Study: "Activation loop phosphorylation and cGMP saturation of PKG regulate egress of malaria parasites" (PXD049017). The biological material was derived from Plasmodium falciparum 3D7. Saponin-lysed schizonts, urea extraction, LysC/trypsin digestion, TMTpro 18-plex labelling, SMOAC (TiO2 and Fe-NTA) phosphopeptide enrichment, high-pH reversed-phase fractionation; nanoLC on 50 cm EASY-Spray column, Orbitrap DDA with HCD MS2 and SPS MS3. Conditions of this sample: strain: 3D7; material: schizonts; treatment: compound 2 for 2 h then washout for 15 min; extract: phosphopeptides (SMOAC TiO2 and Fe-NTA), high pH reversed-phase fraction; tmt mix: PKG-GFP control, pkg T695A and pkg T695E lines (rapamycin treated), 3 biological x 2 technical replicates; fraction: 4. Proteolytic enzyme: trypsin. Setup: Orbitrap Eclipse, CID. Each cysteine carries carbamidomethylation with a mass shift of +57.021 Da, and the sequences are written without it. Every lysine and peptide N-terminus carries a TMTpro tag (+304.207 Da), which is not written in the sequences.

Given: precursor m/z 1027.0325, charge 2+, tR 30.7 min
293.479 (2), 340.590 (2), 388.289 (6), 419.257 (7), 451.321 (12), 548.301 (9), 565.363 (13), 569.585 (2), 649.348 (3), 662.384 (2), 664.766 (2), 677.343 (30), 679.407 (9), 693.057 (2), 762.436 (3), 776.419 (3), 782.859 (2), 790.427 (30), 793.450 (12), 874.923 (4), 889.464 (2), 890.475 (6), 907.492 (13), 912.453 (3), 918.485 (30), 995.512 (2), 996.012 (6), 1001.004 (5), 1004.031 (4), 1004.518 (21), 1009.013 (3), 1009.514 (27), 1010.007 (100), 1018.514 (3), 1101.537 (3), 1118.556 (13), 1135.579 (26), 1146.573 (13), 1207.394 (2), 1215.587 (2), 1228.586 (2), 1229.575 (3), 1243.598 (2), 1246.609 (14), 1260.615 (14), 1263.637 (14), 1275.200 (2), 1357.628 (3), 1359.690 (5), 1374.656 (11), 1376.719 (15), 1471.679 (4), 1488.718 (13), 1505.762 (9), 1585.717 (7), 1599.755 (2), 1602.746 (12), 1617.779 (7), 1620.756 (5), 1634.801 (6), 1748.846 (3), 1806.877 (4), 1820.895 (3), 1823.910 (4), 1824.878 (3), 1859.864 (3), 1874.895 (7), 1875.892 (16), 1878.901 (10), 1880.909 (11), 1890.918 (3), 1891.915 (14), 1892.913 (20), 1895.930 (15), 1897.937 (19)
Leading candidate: NEELQNNNNNNK
ID confidence: near certain, 99%
Other contenders: none
Modifications: only the fixed ones; Precursor error: +1.1 ppm; Matched intensity: 52%; Species: Plasmodium falciparum
Fragment annotation:
b_4: 790.43
b_5: 918.49
b_3: 677.34
y_7: 1135.58
y_6-NH3: 1004.52
y_9: 1376.72
y_8: 1263.64
b_8: 1260.62
y_8-NH3: 1246.61
y_7-NH3: 1118.56
b_7: 1146.57
y_2: 565.36
y_5: 907.49
y_1: 451.32
y_4: 793.45
b_11: 1602.75
b_9: 1374.66
y_10: 1505.76
b_2: 548.30
y_3: 679.41
b_1: 419.26
b_11-NH3: 1585.72
y_11-NH3: 1617.78
y_11: 1634.80
y_9-NH3: 1359.69
b_10-NH3: 1471.68
b_9-NH3: 1357.63
y_4-NH3: 776.42
a_3: 649.35
a_4: 762.44
precursor-NH3 2+: 1018.51
y_3-NH3: 662.38
b_8-NH3: 1243.60